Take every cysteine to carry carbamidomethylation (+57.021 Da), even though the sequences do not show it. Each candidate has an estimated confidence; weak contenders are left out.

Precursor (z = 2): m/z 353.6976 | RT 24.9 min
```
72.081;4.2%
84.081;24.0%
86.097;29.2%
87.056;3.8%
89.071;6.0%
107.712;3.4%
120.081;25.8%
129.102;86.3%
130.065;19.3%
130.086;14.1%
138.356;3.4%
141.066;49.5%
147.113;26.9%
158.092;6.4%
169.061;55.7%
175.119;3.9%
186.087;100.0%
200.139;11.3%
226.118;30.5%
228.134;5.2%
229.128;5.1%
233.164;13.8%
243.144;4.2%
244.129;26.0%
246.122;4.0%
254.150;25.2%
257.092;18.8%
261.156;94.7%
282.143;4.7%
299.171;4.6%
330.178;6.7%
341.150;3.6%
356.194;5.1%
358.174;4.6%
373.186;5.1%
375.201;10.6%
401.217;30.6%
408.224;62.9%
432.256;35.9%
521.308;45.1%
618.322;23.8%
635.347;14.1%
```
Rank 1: NAIGGKF [0.60]
Measured neutral mass: 705.381 Da
Annotation:
  408.224 y4
  521.308 y5
  261.156 y5 2+
  186.087 b2
  299.171 b3
  356.194 b4
  169.061 b2-NH3
  282.143 b3-NH3
  87.056 a1
  158.092 a2
  228.134 int. IGG
  243.144 int. GGK
  84.081 imm(K-NH3)
  86.097 imm(L/I)
  120.081 imm(F)

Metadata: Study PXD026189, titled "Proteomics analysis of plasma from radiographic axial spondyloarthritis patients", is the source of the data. Taxonomy: Homo sapiens. Plasma depleted of six abundant proteins (Hu6 affinity cartridge), short SDS-PAGE migration, single band excised, trypsin digestion, label-free LC-MS/MS on Q Exactive HF. Sample conditions: material: depleted plasma; treatment: adalimumab; clinical group: axial spondyloarthritis, responder. The peptides come from proteins digested with trypsin. What were the spectra measured on? Q Exactive HF.